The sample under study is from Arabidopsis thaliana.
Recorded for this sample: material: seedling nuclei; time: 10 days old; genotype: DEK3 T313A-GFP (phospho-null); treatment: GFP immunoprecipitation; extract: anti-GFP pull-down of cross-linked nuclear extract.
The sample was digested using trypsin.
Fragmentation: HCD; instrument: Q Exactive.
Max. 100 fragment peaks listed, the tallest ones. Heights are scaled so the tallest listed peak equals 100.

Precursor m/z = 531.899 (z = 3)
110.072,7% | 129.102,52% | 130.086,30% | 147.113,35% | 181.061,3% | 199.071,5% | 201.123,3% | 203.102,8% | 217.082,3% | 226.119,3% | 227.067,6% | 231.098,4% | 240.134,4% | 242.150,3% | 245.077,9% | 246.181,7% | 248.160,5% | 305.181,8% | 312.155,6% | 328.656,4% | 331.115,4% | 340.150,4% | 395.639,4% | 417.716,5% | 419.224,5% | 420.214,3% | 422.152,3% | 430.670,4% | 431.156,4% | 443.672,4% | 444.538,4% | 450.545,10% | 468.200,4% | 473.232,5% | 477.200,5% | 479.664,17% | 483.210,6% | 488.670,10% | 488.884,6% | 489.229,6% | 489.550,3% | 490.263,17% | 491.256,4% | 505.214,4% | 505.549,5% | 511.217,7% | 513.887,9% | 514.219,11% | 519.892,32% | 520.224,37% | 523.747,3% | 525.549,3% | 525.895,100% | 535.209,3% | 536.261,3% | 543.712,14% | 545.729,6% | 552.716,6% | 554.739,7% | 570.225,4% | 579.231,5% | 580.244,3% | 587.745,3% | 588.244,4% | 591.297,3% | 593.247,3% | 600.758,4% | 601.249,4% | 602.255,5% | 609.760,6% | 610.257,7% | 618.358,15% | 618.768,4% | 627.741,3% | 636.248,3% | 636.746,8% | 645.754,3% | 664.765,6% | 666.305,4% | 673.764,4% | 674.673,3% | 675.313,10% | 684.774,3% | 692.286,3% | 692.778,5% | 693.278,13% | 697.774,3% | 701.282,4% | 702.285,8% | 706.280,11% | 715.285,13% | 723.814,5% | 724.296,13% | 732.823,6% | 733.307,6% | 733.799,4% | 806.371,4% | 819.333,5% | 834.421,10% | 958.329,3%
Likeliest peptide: EDIQHEADKANGTK with a calcium ion in place of two protons (+37.947 Da) (unlocalised) - highly likely, 90%
Neutral mass: 1592.675 Da
Annotation: precursor-18^3 at 525.895 | y1-18 at 129.102 | y1 at 147.113 | y1-17 at 130.086 | b8-18^2 at 479.664 | y5 at 490.263 | y6 at 618.358 | b9-18^2 at 543.712 | b13-18^2 at 715.285 | b13^2 at 724.296 | b8^2 at 488.670 | y12^3 at 450.545 | y12^2 at 675.313 | b2 at 245.077 | y3 at 305.181 | b11-17^2 at 636.746 | y11-17^2 at 610.257 | immonium H at 110.072 | y10^2 at 554.739 | b12-18^2 at 664.765 | y11-18^2 at 609.760 | y13^3 at 488.884 | b9^2 at 552.716 | y10-18^2 at 545.729 | b2-18 at 227.067 | y13^2 at 732.823 | y9-18^2 at 477.200 | y4 at 419.224 | y13-18^2 at 723.814 | y2 at 248.160 | y5-17 at 473.232 | b10-18^2 at 579.231 | y12-18^2 at 666.305 | b6^2 at 395.639 | b7^2 at 431.156 | y11^2 at 618.768 | b12^2 at 673.764 | b3-18 at 340.150 | b8-18 at 958.329 | a2 at 217.082 | int IQ at 242.150 | b7-18^2 at 422.152 | b11-18^2 at 636.248